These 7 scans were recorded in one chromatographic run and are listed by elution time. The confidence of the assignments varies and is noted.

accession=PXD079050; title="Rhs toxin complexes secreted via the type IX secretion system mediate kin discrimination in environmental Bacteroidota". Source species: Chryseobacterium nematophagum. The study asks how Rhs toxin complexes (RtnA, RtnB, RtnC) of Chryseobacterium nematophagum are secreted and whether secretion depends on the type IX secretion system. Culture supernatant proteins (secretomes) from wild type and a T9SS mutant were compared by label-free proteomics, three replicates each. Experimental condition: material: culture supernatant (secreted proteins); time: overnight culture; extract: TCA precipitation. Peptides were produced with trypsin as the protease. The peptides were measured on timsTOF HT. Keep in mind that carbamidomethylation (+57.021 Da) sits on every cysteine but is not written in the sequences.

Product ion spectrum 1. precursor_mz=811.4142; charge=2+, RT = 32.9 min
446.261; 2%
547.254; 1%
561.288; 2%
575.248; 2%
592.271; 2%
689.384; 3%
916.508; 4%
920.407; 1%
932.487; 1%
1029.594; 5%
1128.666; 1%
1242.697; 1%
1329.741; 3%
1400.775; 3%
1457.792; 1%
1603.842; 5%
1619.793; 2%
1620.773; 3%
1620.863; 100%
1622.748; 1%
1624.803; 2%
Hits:
* LAQIYIAQGDSSEAR	60%
* none of these	40%
Interpreted peaks:
920.407,y9
Likely interfering peptide: YGASNVINIKDEGLK (2+), giving y4 446.261, y5 561.288, b6 592.271, y6 689.384, y8 916.508, b9 932.487, y9 1029.594, y10 1128.666, y11 1242.697, y12 1329.741, y13 1400.775, y14 1457.792

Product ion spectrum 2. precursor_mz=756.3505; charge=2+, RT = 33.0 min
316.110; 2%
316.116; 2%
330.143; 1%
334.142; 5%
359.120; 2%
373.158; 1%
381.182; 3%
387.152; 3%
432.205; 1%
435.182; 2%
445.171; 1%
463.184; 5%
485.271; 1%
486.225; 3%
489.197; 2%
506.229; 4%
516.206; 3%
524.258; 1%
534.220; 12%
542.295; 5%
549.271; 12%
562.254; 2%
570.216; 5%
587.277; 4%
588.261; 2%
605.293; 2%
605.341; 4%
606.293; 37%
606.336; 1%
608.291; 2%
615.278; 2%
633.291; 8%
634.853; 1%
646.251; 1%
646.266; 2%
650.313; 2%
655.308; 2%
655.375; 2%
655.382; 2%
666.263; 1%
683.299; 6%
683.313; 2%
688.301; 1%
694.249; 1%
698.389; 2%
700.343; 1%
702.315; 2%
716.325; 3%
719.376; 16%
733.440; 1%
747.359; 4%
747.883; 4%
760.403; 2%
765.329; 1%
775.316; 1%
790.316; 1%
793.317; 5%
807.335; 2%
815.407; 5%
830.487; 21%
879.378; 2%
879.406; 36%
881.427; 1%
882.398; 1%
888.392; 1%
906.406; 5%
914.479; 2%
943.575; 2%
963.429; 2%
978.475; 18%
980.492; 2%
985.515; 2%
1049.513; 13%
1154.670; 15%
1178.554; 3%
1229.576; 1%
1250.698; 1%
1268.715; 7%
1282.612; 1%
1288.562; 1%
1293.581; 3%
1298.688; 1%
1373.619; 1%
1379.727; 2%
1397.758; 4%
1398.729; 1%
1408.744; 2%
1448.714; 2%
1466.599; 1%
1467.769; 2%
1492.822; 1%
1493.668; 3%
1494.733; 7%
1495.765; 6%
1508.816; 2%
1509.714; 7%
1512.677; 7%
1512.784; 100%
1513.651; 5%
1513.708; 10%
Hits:
* FADEAVCIGPAM(+15.99)SK	99%
Elemental formula: C64H102N16O22S2; Theoretical neutral mass: 1510.6796 Da; Intensity explained: 43%
Interpreted peaks:
381.182,y3
549.271,y5
606.293,y6
719.376,y7
879.406,y8
978.475,y9
1049.513,y10
1178.554,y11
1293.581,y12
334.142,b3
463.184,b4
534.220,b5
633.291,b6
793.317,b7
906.406,b8
963.429,b9
485.271,y5-CH4SO
542.295,y6-CH4SO
655.375,y7-CH4SO
815.407,y8-CH4SO
914.479,y9-CH4SO
985.515,y10-CH4SO
1229.576,y12-CH4SO
445.171,b4-H2O
516.206,b5-H2O
615.278,b6-H2O
775.316,b7-H2O
888.392,b8-H2O
506.229,a5
605.293,a6
765.329,a7
316.116,ADE internal
387.152,ADEA internal

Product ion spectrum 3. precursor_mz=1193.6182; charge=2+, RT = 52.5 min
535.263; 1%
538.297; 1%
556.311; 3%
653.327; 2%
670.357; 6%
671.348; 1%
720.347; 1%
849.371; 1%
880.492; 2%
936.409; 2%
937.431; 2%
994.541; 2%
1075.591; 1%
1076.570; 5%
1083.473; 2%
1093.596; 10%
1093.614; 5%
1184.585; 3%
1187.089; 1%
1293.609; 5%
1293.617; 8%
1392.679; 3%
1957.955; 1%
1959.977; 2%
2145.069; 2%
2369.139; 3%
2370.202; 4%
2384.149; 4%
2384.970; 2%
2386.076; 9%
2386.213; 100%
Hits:
* IQSVQNPLNVPLFSENAQEMK	99%
Elemental formula: C104H168N28O34S; Theoretical neutral mass: 2385.1998 Da; Intensity explained: 80%
Interpreted peaks:
535.263,y4
720.347,y6
849.371,y7
936.409,y8
1083.473,y9
1293.617,y11
1392.679,y12
2145.069,y19
556.311,b5
670.357,b6
880.492,b8
994.541,b9
1093.596,b10
538.297,b5-H2O
653.327,b6-NH3
1075.591,b10-H2O
1076.570,b10-NH3
1184.585,p-H2O²⁺
2386.213,p

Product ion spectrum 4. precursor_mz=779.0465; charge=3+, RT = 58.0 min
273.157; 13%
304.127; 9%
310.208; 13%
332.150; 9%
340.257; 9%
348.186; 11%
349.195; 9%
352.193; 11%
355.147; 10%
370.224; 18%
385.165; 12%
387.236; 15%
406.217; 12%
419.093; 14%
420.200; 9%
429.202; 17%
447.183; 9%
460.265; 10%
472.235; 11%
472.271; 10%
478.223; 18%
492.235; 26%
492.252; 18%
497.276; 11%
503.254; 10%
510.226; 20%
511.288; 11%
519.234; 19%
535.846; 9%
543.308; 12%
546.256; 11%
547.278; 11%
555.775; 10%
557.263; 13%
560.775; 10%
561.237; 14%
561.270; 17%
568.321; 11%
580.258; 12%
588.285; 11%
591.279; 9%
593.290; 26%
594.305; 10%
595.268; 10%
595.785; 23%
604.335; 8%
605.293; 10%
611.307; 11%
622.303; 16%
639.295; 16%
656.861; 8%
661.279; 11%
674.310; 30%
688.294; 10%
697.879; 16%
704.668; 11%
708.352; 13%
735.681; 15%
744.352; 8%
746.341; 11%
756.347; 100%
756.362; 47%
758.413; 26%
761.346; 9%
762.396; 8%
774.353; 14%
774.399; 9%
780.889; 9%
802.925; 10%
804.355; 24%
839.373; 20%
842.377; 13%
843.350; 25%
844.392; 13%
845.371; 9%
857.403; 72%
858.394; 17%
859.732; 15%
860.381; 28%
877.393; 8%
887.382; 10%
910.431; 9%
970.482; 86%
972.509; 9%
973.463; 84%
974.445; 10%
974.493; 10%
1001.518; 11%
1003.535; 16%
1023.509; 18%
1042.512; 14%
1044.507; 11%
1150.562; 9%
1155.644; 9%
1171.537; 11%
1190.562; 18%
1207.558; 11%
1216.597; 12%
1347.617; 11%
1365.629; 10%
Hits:
* IGPFGDDASLFSSALTYTSGSNK	90%
Elemental formula: C103H155N25O37; Theoretical neutral mass: 2334.1016 Da; Intensity explained: 34%
Interpreted peaks:
348.186,y3
492.235,y5
593.290,y6
756.347,y7
857.403,y8
429.202,y8²⁺
970.482,y9
860.381,b9
973.463,b10
1207.558,b12
1365.629,b14
839.373,y8-H2O
420.200,y8-H2O²⁺
1023.509,y10-H2O
555.775,y11-H2O²⁺
842.377,b9-H2O
1347.617,b14-H2O

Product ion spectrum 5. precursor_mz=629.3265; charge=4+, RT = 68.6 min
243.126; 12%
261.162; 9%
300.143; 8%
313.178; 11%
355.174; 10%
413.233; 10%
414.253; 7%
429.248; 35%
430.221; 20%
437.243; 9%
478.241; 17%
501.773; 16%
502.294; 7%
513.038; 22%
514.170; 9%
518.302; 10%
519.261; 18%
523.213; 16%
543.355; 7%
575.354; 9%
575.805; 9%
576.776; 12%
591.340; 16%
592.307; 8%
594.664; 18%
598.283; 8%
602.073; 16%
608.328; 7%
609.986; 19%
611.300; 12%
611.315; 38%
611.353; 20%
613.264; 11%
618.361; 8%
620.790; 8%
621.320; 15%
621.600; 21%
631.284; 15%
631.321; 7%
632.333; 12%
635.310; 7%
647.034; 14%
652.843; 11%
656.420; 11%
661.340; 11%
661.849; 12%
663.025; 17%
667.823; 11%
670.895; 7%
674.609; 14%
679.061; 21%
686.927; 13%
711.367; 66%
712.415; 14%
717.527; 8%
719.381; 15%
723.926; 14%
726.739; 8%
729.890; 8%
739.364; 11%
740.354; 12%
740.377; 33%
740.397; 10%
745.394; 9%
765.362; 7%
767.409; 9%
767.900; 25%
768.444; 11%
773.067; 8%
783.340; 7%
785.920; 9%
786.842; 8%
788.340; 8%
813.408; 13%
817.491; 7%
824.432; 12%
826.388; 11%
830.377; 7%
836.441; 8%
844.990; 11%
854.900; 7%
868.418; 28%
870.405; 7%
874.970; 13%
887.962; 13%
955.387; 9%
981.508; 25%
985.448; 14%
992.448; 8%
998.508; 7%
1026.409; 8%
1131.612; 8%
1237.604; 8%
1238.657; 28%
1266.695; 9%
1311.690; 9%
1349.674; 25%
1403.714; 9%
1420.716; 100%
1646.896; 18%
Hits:
* AFWHSSAHLLAQAILEFYPNAK	90%
Elemental formula: C120H172N30O30; Theoretical neutral mass: 2513.2856 Da; Intensity explained: 23%
Interpreted peaks:
429.248,y4
592.307,y5
739.364,y6
868.418,y7
981.508,y8
519.261,b9²⁺
575.805,b10²⁺
611.315,b11²⁺
1349.674,b12
1420.716,b13
767.409,b14²⁺
1646.896,b15

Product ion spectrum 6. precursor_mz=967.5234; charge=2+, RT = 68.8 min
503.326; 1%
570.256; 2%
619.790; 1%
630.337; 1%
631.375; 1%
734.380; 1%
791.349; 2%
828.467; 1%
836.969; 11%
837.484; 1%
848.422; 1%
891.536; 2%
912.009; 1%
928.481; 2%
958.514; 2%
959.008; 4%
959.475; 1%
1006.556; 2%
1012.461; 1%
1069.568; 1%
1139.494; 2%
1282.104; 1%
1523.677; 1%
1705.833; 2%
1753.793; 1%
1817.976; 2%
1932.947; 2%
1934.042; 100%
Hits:
* NFPDNKLVDFLQSIGVK	90%
Elemental formula: C89H140N22O26; Theoretical neutral mass: 1933.0309 Da; Intensity explained: 83%
Interpreted peaks:
503.326,y5
631.375,y6
891.536,y8
1006.556,y9
836.969,y15²⁺
928.481,b8
828.467,y15-NH3²⁺
958.514,p-H2O²⁺
959.008,p-NH3²⁺
1934.042,p

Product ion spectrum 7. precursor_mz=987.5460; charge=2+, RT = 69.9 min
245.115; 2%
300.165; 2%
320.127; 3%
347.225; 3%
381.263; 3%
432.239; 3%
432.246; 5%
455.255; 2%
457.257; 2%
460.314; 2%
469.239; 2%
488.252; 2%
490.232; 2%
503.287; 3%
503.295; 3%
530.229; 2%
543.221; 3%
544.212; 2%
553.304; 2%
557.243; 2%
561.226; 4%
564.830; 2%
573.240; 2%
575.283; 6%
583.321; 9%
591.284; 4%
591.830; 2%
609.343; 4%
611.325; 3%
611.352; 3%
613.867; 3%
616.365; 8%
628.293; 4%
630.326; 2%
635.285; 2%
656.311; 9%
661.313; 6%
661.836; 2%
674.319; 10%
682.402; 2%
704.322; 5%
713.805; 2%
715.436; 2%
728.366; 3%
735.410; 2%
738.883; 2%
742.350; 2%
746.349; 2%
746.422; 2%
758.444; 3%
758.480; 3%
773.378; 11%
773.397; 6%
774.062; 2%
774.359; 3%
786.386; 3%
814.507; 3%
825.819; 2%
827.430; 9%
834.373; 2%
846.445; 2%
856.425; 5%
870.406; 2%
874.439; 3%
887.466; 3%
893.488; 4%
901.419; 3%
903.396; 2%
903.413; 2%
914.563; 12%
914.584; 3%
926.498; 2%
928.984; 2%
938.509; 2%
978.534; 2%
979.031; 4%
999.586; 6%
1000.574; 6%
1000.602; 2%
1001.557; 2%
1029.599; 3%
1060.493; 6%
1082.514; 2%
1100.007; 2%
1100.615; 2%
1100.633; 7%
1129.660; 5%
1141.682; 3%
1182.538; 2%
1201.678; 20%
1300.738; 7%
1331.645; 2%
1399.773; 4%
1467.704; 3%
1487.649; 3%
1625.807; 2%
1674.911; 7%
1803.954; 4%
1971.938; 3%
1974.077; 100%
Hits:
* VACETLVTTGQVVLAGEVK	90%
Elemental formula: C85H148N22O29S; Theoretical neutral mass: 1973.0503 Da; Intensity explained: 27%
Interpreted peaks:
432.246,y4
503.287,y5
616.365,y6
715.436,y7
814.507,y8
999.586,y10
1100.633,y11
1201.678,y12
1300.738,y13
1803.954,y17
561.226,b5
674.319,b6
773.378,b7
874.439,b8
893.488,y17-H2O²⁺
928.984,y18-H2O²⁺
543.221,b5-H2O
656.311,b6-H2O
856.425,b8-H2O
846.445,a8
978.534,p-H2O²⁺
979.031,p-NH3²⁺